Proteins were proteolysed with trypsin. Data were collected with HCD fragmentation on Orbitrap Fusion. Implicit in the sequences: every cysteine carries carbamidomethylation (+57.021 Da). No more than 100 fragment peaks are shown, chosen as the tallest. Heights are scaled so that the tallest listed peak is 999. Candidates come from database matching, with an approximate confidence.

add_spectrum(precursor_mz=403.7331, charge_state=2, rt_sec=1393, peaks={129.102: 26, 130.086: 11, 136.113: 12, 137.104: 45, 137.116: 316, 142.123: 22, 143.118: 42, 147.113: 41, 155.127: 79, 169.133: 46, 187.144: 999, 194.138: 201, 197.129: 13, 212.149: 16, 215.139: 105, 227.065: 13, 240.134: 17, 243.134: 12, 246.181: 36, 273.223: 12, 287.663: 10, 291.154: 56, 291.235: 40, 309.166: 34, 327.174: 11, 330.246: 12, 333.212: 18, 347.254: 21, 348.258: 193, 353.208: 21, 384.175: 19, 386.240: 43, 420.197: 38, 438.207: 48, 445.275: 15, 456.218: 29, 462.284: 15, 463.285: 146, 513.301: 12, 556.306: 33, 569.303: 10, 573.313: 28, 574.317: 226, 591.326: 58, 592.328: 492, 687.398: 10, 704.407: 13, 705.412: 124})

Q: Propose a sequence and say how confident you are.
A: TLEDGK(+8)K(+8) (confidence 0.99)

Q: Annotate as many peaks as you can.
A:
- y1-H2O, 137.12
- y1, 155.13
- a2, 187.14
- int(GK(+8)), 194.14
- b2-H2O, 197.13
- b2, 215.14
- int(LE), 243.13
- y2-H2O, 273.22
- y5-H2O++, 287.66
- y2, 291.24
- int(DGK(+8)), 309.17
- y3-H2O, 330.25
- y3, 348.26
- y6++, 353.21
- int(EDGK(+8)), 438.21
- y4-H2O, 445.28
- y4, 463.29
- y5-H2O, 574.32
- y5, 592.33
- y6-H2O, 687.40
- y6, 705.41

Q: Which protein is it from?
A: Thioredoxin domain-containing protein 12 (TXNDC12, O95881), residues 42 to 48.

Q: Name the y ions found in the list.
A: y1, y2, y3, y4, y5 and y6.

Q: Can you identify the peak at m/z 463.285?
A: m/z 463.285 = y4; the last 4 residues (DGKK), charge 1+.